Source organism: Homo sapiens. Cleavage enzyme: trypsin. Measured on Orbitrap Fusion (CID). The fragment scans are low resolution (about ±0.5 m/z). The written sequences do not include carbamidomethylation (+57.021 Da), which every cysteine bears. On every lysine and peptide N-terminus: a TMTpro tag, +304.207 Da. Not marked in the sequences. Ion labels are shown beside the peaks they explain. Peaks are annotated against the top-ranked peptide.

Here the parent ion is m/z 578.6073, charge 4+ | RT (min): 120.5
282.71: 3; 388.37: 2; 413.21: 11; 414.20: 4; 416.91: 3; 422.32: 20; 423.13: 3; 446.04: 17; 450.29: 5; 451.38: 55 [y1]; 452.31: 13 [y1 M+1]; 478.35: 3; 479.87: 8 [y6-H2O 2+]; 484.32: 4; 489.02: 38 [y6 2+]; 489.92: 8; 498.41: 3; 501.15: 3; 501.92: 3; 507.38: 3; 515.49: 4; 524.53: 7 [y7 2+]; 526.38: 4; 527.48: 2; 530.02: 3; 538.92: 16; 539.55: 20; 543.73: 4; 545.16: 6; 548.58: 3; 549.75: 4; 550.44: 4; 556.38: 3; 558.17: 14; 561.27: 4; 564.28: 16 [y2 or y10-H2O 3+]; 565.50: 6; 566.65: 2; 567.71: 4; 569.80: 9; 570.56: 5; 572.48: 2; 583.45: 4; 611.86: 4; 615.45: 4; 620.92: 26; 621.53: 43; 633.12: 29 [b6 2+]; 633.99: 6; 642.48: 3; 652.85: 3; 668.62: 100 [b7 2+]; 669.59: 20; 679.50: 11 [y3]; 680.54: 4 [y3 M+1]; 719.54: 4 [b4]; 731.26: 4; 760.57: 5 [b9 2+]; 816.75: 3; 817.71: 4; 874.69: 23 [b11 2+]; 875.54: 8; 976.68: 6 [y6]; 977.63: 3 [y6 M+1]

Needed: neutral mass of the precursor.
By the relation M = (m/z − 1.00728) × 4, M is 2310.400 Da.

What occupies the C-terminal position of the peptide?
Lysine [K].

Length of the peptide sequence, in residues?
Peptide length = 13 residues.

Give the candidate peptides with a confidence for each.
#1 LEGDIKAPSLDIK: very strong, 99%

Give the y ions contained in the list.
y1, y3, y6 and y7.

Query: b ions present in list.
b4, b6, b7, b9 and b11.

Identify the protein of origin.
Neuroblast differentiation-associated protein AHNAK (AHNAK, Q09666), residues 3318 to 3330.